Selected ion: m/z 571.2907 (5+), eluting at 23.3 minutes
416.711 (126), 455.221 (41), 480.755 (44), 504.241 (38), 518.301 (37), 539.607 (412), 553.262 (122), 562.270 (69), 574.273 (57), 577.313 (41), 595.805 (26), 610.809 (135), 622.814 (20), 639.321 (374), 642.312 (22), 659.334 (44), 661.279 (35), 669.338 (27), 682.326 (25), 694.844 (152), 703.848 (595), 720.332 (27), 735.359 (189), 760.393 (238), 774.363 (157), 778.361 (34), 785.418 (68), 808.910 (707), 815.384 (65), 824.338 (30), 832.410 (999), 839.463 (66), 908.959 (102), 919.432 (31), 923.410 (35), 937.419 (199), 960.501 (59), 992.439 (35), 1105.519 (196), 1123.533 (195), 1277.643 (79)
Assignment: LSKDQSDYVSIPIEGPYKPPHYRY
Probability: 0.99
Modified residues: none
Elemental formula: C132H194N32O39
Monoisotopic mass: 2851.4181 Da
Share of listed intensity explained: 90%
Bond coverage: 13 of 23
Stretches of unproven order: L1-S6, P16-Y17, P20-Y24
What each peak is: 735.359 y5, 832.410 y6, 416.711 y6++, 960.501 y7, 480.755 y7++, 610.809 y9++, 1277.643 y10, 639.321 y10++, 703.848 y11++, 760.393 y12++, 808.910 y13++, 539.607 y13+++, 577.313 y14+++, 908.959 y15++, 659.334 b6, 774.363 b7, 937.419 b8, 1123.533 b10, 562.270 b10++, 815.384 y6-NH3, 694.844 y11-H2O++, 642.312 b6-NH3, 919.432 b8-H2O, 1105.519 b10-H2O, 553.262 b10-H2O++

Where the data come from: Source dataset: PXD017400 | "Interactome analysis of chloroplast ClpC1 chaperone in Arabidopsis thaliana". Material from Arabidopsis thaliana was analysed. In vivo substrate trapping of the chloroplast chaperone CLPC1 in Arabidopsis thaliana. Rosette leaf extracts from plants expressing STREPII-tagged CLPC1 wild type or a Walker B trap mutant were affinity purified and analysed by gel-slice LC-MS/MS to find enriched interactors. Proteins were subjected to digestion with trypsin. The instrument was Q Exactive.